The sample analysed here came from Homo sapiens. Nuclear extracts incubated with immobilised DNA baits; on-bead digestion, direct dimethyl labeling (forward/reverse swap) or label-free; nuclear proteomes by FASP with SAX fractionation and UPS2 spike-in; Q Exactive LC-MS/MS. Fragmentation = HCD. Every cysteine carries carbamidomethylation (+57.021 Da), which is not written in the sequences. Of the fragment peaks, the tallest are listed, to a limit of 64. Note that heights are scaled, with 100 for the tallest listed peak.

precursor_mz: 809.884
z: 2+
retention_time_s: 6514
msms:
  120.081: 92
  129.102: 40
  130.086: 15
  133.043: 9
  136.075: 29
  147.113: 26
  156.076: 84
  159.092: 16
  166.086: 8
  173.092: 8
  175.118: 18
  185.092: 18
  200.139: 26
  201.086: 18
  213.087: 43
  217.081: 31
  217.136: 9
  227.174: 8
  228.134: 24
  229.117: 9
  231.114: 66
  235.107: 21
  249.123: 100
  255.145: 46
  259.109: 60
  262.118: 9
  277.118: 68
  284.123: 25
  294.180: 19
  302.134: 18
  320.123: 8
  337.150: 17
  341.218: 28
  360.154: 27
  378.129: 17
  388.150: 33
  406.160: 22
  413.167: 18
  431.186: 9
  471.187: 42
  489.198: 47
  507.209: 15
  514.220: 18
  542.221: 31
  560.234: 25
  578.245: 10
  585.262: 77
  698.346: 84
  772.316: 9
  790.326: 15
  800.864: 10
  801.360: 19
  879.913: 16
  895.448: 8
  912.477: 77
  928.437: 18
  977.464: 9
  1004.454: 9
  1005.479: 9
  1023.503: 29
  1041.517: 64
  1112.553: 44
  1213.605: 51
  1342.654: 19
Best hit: EFETAETLLNSEVH (near certain)
Elemental formula: C70H107N17O27
Calculated mass: 1617.7522 Da
Explained intensity: 67%
Species: Homo sapiens
Precursor neutral mass: 1617.753 Da
Residues the ladder does not order: E1-F2, T7-L8, N10-E12
Interpreted peaks:
- 156.076: y1
- 255.145: y2
- 585.262: y5
- 698.346: y6
- 912.477: y8
- 1041.517: y9
- 1112.553: y10
- 1213.605: y11
- 1342.654: y12
- 277.118: b2
- 406.160: b3
- 507.209: b4
- 578.245: b5
- 895.448: y8-NH3
- 1023.503: y9-H2O
- 259.109: b2-H2O
- 388.150: b3-H2O
- 489.198: b4-H2O
- 560.234: b5-H2O
- 790.326: b7-H2O
- 249.123: a2
- 173.092: int(TA)
- 200.139: int(LN-CO)
- 201.086: int(AE)
- 217.081: int(SE)
- 227.174: int(LL)
- 228.134: int(LN)
- 229.117: int(EV)
- 284.123: int(ETA-H2O)
- 302.134: int(ETA)
- 341.218: int(LLN)
- 120.081: immonium F